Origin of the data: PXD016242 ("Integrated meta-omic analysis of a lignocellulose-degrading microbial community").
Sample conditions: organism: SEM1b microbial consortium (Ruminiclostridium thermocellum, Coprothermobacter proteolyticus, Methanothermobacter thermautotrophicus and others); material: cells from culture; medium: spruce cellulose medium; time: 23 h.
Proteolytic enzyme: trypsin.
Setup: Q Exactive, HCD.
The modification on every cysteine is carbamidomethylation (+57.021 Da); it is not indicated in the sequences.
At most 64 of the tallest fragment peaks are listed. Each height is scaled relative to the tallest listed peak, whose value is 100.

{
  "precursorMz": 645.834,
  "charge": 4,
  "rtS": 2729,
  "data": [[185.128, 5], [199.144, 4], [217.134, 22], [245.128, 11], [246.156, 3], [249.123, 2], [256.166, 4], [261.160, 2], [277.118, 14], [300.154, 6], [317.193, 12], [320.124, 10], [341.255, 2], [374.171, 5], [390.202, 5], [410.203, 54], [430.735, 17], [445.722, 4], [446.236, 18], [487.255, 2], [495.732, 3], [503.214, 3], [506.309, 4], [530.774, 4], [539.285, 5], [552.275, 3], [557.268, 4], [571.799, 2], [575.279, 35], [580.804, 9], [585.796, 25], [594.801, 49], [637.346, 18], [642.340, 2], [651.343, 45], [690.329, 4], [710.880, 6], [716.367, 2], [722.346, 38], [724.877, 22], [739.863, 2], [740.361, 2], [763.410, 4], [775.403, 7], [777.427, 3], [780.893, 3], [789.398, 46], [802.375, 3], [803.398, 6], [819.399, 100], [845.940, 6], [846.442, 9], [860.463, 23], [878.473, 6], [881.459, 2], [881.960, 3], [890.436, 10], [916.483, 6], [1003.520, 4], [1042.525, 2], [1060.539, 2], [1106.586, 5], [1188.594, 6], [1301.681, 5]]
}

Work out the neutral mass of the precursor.
The expression (m/z − 1.00728) × 4 evaluates to 2579.307 Da.

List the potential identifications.
VVGLHCHIGSQIFELAPFEEAAR
Conf.: confident, 99%

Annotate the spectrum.
y2 (246.156), y3 (317.193), y4 (446.236), y5 (575.279), y6 (722.346), y7 (819.399), y7²⁺ (410.203), y8 (890.436), y8²⁺ (445.722), y9 (1003.520), b2 (199.144), b3 (256.166), b5 (506.309), b7 (803.398), b8 (916.483), b9²⁺ (487.255), b10 (1060.539), b10²⁺ (530.774), b11 (1188.594), b11²⁺ (594.801), b12 (1301.681), b12²⁺ (651.343), b13²⁺ (724.877), b14²⁺ (789.398), b15²⁺ (845.940), b16²⁺ (881.459), y5-H2O (557.268), y7-NH3 (802.375), b10-H2O (1042.525), b11-H2O²⁺ (585.796), b12-H2O²⁺ (642.340), b13-NH3²⁺ (716.367), a7 (775.403), int. LA (185.128), int. PF-CO (217.134), int. PF (245.128), int. FE-CO (249.123), int. IF (261.160), int. FE (277.118), int. PFE (374.171), int. IFE (390.202), int. PFEE (503.214), b15²⁺ M+1 (846.442), b16²⁺ M+1 (881.960)

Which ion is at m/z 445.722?
m/z 445.722: y8²⁺, the last 8 residues (APFEEAAR), charge 2+.

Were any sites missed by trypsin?
The peptide contains none.